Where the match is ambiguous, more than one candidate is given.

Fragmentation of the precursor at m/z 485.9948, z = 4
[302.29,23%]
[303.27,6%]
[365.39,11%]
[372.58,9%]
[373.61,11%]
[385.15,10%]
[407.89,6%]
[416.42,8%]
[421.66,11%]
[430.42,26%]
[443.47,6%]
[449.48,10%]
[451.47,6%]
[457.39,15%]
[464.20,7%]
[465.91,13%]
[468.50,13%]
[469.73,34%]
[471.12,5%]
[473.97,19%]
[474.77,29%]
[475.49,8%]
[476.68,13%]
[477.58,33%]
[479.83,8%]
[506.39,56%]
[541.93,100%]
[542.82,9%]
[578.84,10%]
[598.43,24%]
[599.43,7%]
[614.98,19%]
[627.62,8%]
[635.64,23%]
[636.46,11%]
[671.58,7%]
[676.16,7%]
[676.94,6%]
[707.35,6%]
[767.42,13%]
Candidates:
1. YKENPNIANESVHAQAR (confidence 90%)
Formula: C82H129N27O28 | Monoisotopic mass: 1939.9500 Da | Share of listed intensity explained: 43% | Cleavages seen: 5 of 16
Explained peaks: 541.93 = y10++, 506.39 = y9++, 469.73 = y13+++, 430.42 = b7++, 598.43 = y11++, 465.91 = b8++, 373.61 = b6++, 449.48 = y8++

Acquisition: Sample source (organism): Magallana gigas. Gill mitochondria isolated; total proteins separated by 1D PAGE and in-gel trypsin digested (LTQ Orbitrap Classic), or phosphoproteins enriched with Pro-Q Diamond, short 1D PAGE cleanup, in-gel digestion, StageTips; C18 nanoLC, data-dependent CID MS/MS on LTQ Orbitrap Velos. Protease for the digest: trypsin. Fragment tolerance: 0.5 m/z.